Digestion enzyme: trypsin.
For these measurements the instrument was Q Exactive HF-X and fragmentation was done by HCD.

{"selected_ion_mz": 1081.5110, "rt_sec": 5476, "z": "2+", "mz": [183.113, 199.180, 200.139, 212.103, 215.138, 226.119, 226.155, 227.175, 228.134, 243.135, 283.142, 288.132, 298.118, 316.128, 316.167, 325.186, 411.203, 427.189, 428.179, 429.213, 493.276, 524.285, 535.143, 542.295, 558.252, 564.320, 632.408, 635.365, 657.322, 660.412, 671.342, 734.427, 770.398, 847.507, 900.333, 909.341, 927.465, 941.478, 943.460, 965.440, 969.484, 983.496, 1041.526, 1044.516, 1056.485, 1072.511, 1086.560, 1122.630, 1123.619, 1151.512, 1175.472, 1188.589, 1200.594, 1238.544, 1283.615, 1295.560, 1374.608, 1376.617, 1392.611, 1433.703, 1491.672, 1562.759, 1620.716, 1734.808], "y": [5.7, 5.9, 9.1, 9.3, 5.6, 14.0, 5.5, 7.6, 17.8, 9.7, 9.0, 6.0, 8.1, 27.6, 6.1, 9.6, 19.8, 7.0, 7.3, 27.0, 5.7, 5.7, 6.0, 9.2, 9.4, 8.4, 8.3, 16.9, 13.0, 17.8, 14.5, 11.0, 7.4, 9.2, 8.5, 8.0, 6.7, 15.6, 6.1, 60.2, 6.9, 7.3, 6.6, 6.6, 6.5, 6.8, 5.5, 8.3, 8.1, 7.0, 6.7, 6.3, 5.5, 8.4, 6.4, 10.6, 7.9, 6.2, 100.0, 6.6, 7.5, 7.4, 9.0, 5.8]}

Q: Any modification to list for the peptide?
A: No, there is none to report.

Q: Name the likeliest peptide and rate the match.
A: EWLIEVPGSADPMEDQFAK
Confidence: secure, 99%

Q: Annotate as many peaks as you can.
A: 493.28 y4; 965.44 y8; 1151.51 y10; 1238.54 y11; 1295.56 y12; 1392.61 y13; 1491.67 y14; 1620.72 y15; 316.13 b2; 429.21 b3; 542.30 b4; 671.34 b5; 770.40 b6; 200.14 y2-H2O; 1374.61 y13-H2O; 298.12 b2-H2O; 411.20 b3-H2O; 524.29 b4-H2O; 288.13 a2; 1072.51 prec-H2O++; 199.18 internal LI-CO; 215.14 internal IE-CO; 227.18 internal LI; 243.14 internal IE; 428.18 internal PGSAD

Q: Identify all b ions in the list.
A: b2, b3, b4, b5 and b6.

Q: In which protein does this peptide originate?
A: Ribosome biogenesis regulatory protein homolog (Rrs1, Q9CYH6), residues 155 to 173.

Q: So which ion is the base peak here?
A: The peak at m/z 1392.611 comes from y13, that is, the last 13 residues (PGSADPMEDQFAK), charge 1+.

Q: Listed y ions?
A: y4, y8, y10, y11, y12, y13, y14 and y15.